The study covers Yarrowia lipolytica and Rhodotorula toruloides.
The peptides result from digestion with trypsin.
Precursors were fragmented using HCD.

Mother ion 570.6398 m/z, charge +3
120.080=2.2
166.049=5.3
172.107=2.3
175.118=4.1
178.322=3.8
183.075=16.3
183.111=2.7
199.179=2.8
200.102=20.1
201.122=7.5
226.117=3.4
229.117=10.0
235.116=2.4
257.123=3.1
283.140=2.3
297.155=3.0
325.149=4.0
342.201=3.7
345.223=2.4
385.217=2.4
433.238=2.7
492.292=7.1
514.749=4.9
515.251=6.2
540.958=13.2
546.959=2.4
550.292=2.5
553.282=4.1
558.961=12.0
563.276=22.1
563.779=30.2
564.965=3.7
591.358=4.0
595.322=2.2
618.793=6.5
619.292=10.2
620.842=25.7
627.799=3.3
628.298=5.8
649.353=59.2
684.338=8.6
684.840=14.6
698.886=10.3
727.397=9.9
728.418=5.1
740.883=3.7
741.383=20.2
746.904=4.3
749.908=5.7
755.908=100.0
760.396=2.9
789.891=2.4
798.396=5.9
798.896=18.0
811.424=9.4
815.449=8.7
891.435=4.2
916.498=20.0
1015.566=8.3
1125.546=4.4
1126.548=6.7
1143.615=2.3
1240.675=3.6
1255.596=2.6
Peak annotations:
- y1, 175.12
- y3, 345.22
- y4, 492.29
- y5, 591.36
- y6, 728.42
- y7, 815.45
- y8, 916.50
- y9, 1015.57
- y10, 1143.62
- y11, 1240.68
- y11 2+, 620.84
- y12 2+, 649.35
- y13 2+, 698.89
- y14 2+, 727.40
- y15 2+, 755.91
- y16 3+, 546.96
- b2, 200.10
- b3, 257.12
- y15-H2O 2+, 746.90
- y16-NH3 2+, 811.42
- b2-NH3, 183.08
- a2, 172.11
- precursor-NH3 3+, 564.97
- internal VT-H2O, 183.11
- internal VT, 201.12
- internal PQ, 226.12
- internal GPQ, 283.14
- immonium F, 120.08
Proposed peptide: AQGGVGPQVTSHVFGLR
How sure: 0.99
Mods: none; Molecular formula: C75H120N24O22; Monoisotopic mass: 1708.9009 Da; Share of listed intensity explained: 57%; Bond coverage: 15 of 16; Observed mass: 1708.898 Da